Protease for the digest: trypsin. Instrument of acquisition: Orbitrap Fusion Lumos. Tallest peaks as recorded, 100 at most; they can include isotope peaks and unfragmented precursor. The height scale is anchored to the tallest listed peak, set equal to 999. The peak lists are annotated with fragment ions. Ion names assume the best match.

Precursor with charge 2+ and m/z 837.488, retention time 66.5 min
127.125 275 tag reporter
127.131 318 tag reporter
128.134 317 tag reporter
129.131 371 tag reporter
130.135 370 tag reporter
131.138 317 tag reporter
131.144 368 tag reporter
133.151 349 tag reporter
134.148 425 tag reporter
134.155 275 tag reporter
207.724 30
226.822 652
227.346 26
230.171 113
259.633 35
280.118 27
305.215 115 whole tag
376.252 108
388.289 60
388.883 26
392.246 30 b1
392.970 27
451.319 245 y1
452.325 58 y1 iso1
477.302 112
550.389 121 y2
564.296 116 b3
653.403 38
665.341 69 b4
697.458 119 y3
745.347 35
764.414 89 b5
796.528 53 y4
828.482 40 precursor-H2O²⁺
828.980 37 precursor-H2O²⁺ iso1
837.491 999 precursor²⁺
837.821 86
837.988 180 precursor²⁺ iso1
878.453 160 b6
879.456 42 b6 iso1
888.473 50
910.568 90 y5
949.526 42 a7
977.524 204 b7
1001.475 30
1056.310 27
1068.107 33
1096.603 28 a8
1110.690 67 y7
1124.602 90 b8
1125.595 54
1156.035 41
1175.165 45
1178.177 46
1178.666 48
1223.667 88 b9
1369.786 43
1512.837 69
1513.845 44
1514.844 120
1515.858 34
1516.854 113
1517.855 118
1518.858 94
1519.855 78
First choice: (+304.21)-SGDTVNVFVK(+304.21)
Posterior probability: 99%
Mods: a TMTpro tag on the N-terminus and a TMTpro tag on K10; Molecular formula: C63[13C]14H126N14[15N]4O22; Matched intensity: 72%; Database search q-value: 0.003; Neutral mass: 1672.961 Da